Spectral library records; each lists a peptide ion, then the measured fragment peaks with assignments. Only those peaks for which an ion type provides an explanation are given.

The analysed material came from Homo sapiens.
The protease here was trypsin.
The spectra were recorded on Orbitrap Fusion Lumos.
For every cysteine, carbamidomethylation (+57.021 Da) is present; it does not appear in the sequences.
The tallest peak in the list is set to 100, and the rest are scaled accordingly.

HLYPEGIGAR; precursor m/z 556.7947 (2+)
110.07[55.0] (Imm-H), 136.08[7.9] (Imm-Y)
158.09[4.3] (y1-17), 175.12[21.5] (y1)
223.15[61.2] (a2), 251.15[70.6] (b2)
284.13[4.4] (int PEG), 396.20[36.9] (b3-18)
414.21[18.7] (b3), 473.28[5.6] (y5)
548.28[4.1] (precursor-17^2), 699.38[74.7] (y7)
844.43[5.2] (y8-18), 862.44[100.0] (y8)
975.52[31.4] (y9)
ID confidence: 0.99

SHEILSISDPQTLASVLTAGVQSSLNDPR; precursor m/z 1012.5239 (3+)
173.13[1.7] (int LS-28), 175.12[4.5] (y1)
187.14[1.3] (int TL-28), 197.13[1.2] (int TL-18)
201.12[1.5] (int LS), 215.14[2.3] (int TL)
225.10[6.1] (b2), 226.12[5.3] (int PQ)
230.11[1.2] (int QT), 255.15[2.3] (y2-17)
272.17[100.0] (y2), 309.16[6.4] (int PQT-18)
327.17[4.0] (int PQT), 354.14[9.4] (b3)
387.20[1.2] (y3), 439.23[1.6] (a4)
440.25[1.2] (int PQTL), 467.22[10.0] (b4)
493.28[1.2] (int HEIL), 501.24[2.7] (y4)
511.29[2.3] (int PQTLA), 552.31[1.6] (a5)
562.30[1.3] (b5-18), 580.31[12.1] (b5)
614.32[2.7] (y5), 645.82[7.6] (b12-18^2)
649.33[4.9] (b6-18), 654.83[6.2] (b12^2)
667.34[5.9] (b6), 701.36[6.1] (y6)
702.36[6.6] (b13-18^2), 711.36[3.4] (b13^2)
737.88[2.0] (b14-18^2), 738.38[2.1] (b14-18^2 iso1)
746.89[2.5] (b14^2), 762.42[10.1] (b7-18)
780.42[5.0] (b7), 781.40[7.4] (b15-18^2)
788.39[11.1] (y7), 830.93[2.5] (b16-18^2)
831.43[3.0] (b16-18^2 iso1), 849.45[1.6] (b8-18)
867.46[4.1] (b8), 898.44[1.5] (y8-18)
899.43[2.8] (y8-17), 916.45[12.7] (y8)
938.50[1.6] (b18-17^2), 964.48[4.6] (b9-18)
982.48[19.5] (b9), 1015.52[6.8] (y9)
1051.55[1.1] (b21-18^2), 1055.52[2.5] (y10-17)
1072.54[34.6] (y10), 1079.54[1.2] (b10)
1143.58[14.4] (y11), 1179.60[1.1] (a11)
1207.59[3.6] (b11), 1227.60[1.6] (y12-17)
1244.62[17.5] (y12), 1290.63[3.6] (b12-18)
1308.65[3.5] (b12), 1339.70[1.1] (y13-18)
1340.69[1.8] (y13-17), 1357.71[11.8] (y13)
1403.72[1.3] (b13-18), 1421.73[3.4] (b13)
1456.77[2.6] (y14), 1492.76[3.6] (b14)
1543.81[4.7] (y15), 1561.79[2.5] (b15-18)
1579.81[1.5] (b15), 1614.84[2.7] (y16)
1660.86[1.6] (b16-18), 1661.85[1.9] (b16-17)
1678.86[1.5] (b16)
ID confidence: 0.99

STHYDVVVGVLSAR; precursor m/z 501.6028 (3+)
136.08[51.4] (Imm-Y), 158.09[4.9] (y1-17)
175.12[34.7] (y1), 326.15[8.0] (b3)
333.19[31.2] (y3), 446.27[50.1] (y4)
545.34[12.4] (y5), 602.37[100.0] (y6)
604.24[22.1] (b5), 675.31[11.4] (a6)
685.29[5.9] (b6-18), 701.43[37.5] (y7)
703.31[55.1] (b6), 774.39[8.0] (a7)
802.38[47.0] (b7), 958.47[12.3] (b9)
ID confidence: 0.99